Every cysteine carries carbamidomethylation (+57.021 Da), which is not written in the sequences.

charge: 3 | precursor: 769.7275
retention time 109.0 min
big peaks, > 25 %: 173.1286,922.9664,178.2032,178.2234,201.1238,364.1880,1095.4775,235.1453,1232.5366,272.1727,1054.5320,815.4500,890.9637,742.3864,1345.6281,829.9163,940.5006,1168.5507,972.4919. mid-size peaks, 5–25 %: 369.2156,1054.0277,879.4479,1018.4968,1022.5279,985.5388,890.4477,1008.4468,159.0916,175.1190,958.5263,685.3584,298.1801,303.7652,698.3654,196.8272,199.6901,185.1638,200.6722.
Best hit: SLYVSVTVILHSGSDM(+15.99)VQAER - high, 99%
Mods: oxidation on M16 | Chemical formula: C99H163N27O34S | Calculated mass: 2306.1576 Da | Mass error: +1.3 ppm | Matched intensity: 53% | Cleavages seen: 10 of 20 | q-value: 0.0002 | Neutral mass: 2306.161 Da | Residues whose order the peaks leave open: S1-L2, T7-I9, G13-E20
What each peak is: a2 at 173.13, y17(2+) at 922.97, b2 at 201.12, b3 at 364.19, y10 at 1095.48, y11 at 1232.54, y19(2+) isotope at 1054.53, y17-CH4SO(2+) at 890.96, y12 at 1345.63, y15(2+) at 829.92, y18-CH4SO(2+) at 940.50, y18(2+) at 972.49, y19(2+) at 1054.03, y16(2+) at 879.45, y9 at 1008.45, y1 at 175.12

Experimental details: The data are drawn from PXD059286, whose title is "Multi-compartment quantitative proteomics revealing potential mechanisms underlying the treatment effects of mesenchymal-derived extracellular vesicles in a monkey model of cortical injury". The sample was sourced from Macaca mulatta. The sample: material: depleted plasma; health: cortical injury of primary motor cortex; time: 14 days after injury (before second infusion). Enzymatic digestion was performed using trypsin. Fragmentation was carried out by HCD, with Orbitrap Fusion Lumos as the instrument.